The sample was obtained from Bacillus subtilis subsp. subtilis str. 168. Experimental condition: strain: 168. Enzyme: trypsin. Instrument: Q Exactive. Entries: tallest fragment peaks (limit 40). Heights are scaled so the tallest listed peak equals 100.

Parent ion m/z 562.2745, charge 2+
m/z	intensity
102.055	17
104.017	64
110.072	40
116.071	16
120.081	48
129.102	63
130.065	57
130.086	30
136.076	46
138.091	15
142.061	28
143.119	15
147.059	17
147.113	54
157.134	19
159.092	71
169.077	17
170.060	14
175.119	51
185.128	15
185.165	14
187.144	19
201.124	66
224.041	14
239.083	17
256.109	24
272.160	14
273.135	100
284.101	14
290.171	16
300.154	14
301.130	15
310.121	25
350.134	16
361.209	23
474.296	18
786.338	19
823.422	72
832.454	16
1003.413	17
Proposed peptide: NWGYELAE(me)K - 90%
Modified residues: methylation on E8
Chemical formula: C52H74N12O16
Mass error: -0.1 ppm
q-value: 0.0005
Source protein: Isocitrate dehydrogenase [NADP] (icd, P39126)
Protein positions: 234-242
Measured neutral mass: 1122.534 Da
Order not shown by the fragments: N1-W2, G3-E5
Ions assigned:
- 147.11: y1
- 290.17: y2
- 361.21: y3
- 474.30: y4
- 823.42: y7
- 301.13: b2
- 129.10: y1-H2O
- 130.09: y1-NH3
- 272.16: y2-H2O
- 284.10: b2-NH3
- 273.14: a2
- 350.13: int(GYE)
- 102.06: Imm-E
- 136.08: Imm-Y
- 159.09: Imm-W